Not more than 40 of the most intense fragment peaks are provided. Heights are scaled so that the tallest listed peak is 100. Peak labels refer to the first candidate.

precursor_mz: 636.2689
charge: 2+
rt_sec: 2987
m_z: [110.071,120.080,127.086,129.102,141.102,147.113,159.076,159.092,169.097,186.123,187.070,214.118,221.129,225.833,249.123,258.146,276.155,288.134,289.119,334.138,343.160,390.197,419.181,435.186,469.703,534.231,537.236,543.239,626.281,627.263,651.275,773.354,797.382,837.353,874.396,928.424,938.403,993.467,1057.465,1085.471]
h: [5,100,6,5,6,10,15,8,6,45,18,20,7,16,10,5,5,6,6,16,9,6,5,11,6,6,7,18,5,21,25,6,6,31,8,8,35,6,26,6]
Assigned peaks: y(1) +K (147.113); y(2) +E (276.155); y(3) +N (390.197); y(4) +M[+15.9949] (537.236); y(5) +N (651.275); y(6) +W (837.353); y(6) 2+ (419.181); y(7) +T (938.403); y(7) 2+ (469.703); y(8) +F (1085.471); y(8) 2+ (543.239); b(2) +DA (187.070); b(3) +F (334.138); b(4) +T (435.186); y(1)-H2O (129.102); y(2)-H2O (258.146); y(6)-CH4SO (773.354); y(8)-H2O 2+ (534.231); a(2) (159.076); prec-H2O 2+ (627.263); internal-FT-CO (221.129); internal-FT (249.123); internal-TW (288.134); immonium F (120.080); immonium W (159.092)
Best hit: DAFTWNM[+15.9949]NEK
Confidence in the match: 0.99
Elemental formula: C55H78N14O19S
Precursor error: -4.4 ppm
Intensity explained: 69%
Bonds covered: 8 of 9
Residues the ladder does not order: D1-A2
Looks chimeric with: NVEMFM[+15.9949]NIEK [z=2] - b(2) (214.118); b(3) (343.160); y(6) (797.382); y(7) (928.424); y(8) (1057.465)

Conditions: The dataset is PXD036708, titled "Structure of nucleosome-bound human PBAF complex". The sample derives from Homo sapiens. Sample details: strain: Expi293F; material: purified recombinant PBAF complex bound to acetylated nucleosome; treatment: DSS cross-linking with ADP-BeF3. enzyme=trypsin. Instrument used: Q Exactive. Fragmentation used: HCD.